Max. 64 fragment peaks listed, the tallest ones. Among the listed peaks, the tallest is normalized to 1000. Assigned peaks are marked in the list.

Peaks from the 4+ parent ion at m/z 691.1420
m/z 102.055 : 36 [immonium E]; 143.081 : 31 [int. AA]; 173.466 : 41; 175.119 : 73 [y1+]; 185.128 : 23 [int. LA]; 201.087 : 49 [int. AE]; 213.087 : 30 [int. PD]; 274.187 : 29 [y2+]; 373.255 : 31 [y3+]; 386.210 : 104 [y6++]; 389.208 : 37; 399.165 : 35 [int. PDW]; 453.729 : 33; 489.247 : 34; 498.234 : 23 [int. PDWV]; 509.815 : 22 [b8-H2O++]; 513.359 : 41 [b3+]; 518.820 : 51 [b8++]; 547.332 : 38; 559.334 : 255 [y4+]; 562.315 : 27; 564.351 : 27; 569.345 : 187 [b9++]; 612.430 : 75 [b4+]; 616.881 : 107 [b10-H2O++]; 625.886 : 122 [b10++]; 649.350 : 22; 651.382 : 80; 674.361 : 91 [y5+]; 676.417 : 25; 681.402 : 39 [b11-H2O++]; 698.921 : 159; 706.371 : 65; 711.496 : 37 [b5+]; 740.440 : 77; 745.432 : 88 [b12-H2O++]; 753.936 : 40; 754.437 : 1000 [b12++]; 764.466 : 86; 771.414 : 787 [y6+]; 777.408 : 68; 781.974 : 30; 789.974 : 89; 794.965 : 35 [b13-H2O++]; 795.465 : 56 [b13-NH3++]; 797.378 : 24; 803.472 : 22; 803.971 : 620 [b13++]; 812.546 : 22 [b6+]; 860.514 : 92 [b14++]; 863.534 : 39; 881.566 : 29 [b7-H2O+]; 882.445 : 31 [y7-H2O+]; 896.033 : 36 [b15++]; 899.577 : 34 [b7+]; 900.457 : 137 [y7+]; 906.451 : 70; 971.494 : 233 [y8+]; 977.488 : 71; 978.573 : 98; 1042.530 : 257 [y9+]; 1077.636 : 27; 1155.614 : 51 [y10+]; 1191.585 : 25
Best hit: (+229.16)-VLAVVTSHTIEQVLAAEPDWVVR
Conf.: very strong
Could also be: -
Formula: C123[13C]4H206N31[15N]O36; Monoisotopic mass: 2760.5377 Da; Precursor mass error: +0.4 ppm; Matched intensity: 79%; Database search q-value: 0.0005; Measured neutral mass: 2760.539 Da; Residues whose order the peaks leave open: V1-A3, E11-Q12

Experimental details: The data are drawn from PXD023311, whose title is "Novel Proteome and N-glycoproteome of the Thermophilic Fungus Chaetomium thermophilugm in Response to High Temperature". Material from Thermochaetoides thermophila was analysed. Recorded for this sample: strain: CGMCC 3.17990; material: mycelium; medium: CCM medium; time: 3 days growth; temperature: 30, 50 and 55 °C mixed in one TMT set; fraction: 16. The digesting enzyme was trypsin. The instrument was Q Exactive Plus, and the fragmentation method was HCD.